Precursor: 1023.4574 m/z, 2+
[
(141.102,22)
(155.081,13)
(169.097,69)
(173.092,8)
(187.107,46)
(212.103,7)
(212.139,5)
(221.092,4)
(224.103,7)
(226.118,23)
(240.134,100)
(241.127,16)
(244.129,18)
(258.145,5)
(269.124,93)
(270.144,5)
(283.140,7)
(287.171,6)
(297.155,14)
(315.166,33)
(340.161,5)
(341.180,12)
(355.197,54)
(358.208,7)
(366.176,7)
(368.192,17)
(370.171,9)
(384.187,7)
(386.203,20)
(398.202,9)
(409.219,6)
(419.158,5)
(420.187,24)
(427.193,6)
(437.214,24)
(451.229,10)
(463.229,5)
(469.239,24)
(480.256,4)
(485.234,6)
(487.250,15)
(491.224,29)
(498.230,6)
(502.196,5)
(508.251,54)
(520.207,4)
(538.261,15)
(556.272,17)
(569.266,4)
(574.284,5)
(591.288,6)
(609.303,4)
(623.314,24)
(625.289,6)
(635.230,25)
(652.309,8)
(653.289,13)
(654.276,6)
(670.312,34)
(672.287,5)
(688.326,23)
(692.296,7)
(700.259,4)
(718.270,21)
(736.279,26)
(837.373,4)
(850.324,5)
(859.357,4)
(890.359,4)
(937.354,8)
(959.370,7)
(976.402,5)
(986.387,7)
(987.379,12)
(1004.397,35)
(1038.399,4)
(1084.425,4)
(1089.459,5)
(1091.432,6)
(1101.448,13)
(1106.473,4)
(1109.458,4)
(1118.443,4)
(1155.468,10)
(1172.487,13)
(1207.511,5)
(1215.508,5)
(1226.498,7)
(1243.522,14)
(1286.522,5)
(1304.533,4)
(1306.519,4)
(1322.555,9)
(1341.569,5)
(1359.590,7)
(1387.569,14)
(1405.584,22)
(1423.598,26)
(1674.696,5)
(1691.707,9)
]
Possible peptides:
1. ATAAATSNPSSM[Oxidation]TDTPGNPAAP 99%
Mods: oxidation on M12
Error: -0.3 ppm
Intensity explained: 64%
Cleavages seen: 14 of 21
Source protein: BAG family molecular chaperone regulator 3 (BAG3, O95817)
Fragment assignments: b2-H2O at 155.081, y2-H2O at 169.097, b2 at 173.092, y2 at 187.107, b3-H2O at 226.118, y3-H2O at 240.134, b3 at 244.129, y3 at 258.145, PGN internal at 269.124, NPA internal at 283.140, a4 at 287.171, b4-H2O at 297.155, b4 at 315.166, GNPA internal at 340.161, y4 at 355.197, a5 at 358.208, PGNP internal at 366.176, b5-H2O at 368.192, TPGN internal at 370.171, b5 at 386.203, PSSM[Oxidation] internal at 419.158, PGNPA internal at 437.214, y5 at 469.239, b6 at 487.250, PGNPAA internal at 508.251, PSSM[Oxidation]T internal at 520.207, b7-H2O at 556.272, b7 at 574.284, y7 at 623.314, PSSM[Oxidation]TD internal at 635.230, b8-H2O at 670.312, b8 at 688.326, b12-NH3 at 1089.459, b12 at 1106.473, y13-H2O at 1243.522, b14-H2O at 1304.533, b14 at 1322.555, y14-NH3 at 1341.569, b15-H2O at 1405.584, b15 at 1423.598, b18-NH3 at 1674.696, b18 at 1691.707

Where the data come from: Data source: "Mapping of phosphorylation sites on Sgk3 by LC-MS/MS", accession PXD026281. The sample analysed here came from Homo sapiens. Sample conditions: strain: HEK 293T cells (expression host); material: purified recombinant Sgk3 protein; extract: GluC digest. Digest: Glu-C. The instrument in this experiment was Q Exactive. Note that fragments of known charge are reported as if singly charged.